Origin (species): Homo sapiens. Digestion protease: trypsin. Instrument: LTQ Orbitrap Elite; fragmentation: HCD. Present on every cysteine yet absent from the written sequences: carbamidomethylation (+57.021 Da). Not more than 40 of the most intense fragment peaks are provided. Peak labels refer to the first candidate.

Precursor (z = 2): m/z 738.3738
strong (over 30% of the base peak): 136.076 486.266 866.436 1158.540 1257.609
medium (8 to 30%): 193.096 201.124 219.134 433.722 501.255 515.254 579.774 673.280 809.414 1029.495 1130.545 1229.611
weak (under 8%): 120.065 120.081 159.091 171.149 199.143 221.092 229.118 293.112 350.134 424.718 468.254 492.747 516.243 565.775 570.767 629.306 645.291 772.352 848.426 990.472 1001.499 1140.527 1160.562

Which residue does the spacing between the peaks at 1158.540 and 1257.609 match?
The gap amounts to 99.069; the matching residue is valine (V) at residue mass 99.068.

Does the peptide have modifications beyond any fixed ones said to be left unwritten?
No, there is none to report.

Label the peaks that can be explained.
120.065 [y1+], 136.076 [immonium Y], 171.149 [internal VV-CO], 193.096 [internal GY-CO], 199.143 [internal VV], 201.124 [y2-H2O+], 219.134 [y2+], 221.092 [internal GY], 229.118 [internal EV], 293.112 [internal YE], 350.134 [internal EGY], 424.718 [b8-H2O++], 433.722 [b8++], 468.254 [b4-H2O+], 486.266 [b4+], 515.254 [b9++], 570.767 [b10-H2O++], 579.774 [b10++], 629.306 [b11++], 673.280 [internal PPEGYE], 809.414 [b7+], 848.426 [b8-H2O+], 866.436 [b8+], 990.472 [y9+], 1001.499 [a9+], 1029.495 [b9+], 1130.545 [a10+], 1140.527 [b10-H2O+], 1158.540 [b10+], 1229.611 [a11+], 1257.609 [b11+]

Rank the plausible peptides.
ERVTPPEGYEVVT (99%)

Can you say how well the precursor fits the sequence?
The calculated m/z is 738.3725, so the error is +1.8 ppm.

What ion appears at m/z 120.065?
Peak at m/z 120.065, assigned y1+: the last residue (T), charge 1+.

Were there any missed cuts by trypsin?
1 missed, following R2.

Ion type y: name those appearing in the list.
y1, y2 and y9.